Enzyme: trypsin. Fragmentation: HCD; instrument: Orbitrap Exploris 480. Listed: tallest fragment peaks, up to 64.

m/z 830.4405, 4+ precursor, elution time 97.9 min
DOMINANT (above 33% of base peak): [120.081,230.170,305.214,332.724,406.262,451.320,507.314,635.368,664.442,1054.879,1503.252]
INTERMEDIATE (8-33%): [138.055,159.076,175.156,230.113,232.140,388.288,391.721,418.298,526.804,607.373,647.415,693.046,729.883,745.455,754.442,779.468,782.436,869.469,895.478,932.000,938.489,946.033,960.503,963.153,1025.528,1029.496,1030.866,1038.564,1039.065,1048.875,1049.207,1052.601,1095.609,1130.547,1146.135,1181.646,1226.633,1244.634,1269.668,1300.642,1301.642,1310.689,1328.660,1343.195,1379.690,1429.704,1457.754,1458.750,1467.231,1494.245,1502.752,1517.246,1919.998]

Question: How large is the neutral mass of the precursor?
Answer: From (m/z − 1.00728) × 4 we get 3317.733 Da.

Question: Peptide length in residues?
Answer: Number of residues: 21.

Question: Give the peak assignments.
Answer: 451.32 y1 +K(+304.21), 664.44 y3 +GR, 332.72 y3²⁺, 779.47 y4 +D, 1052.60 y7 +TTA, 526.80 y7²⁺, 1181.65 y8 +E, 1310.69 y9 +E, 1457.75 y10 +F, 1038.56 y13²⁺ +GEK(+304.21), 406.26 b1 +(+304.21)-T, 507.31 b2 +T, 635.37 b3 +Q, 782.44 b4 +F, 869.47 b5 +S, 1029.50 b6 +C(+57.02), 1130.55 b7 +T, 1300.64 b9 +LG, 1429.70 b10 +E, 647.42 y3-NH3, 607.37 a3, 754.44 a4, 230.11 TQ internal, 120.08 imm F, 305.21 intact tag, 1039.07 y13²⁺ M+1, 1301.64 b9 M+1, 1458.75 y10 M+1

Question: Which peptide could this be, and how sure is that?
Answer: (+304.21)-TTQFSC(+57.02)TLGEK(+304.21)FEETTADGRK(+304.21)
Reliability: confident

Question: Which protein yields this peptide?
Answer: Fatty acid-binding protein 5 (FABP5, Q01469), residues 62 to 82.

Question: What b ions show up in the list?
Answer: b1, b2, b3, b4, b5, b6, b7, b9 and b10.

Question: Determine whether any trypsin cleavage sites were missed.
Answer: The enzyme failed to cut after K11 and R20, giving a count of 2.

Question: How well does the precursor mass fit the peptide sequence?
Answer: We calculate m/z 830.4419, so the error is -1.6 ppm.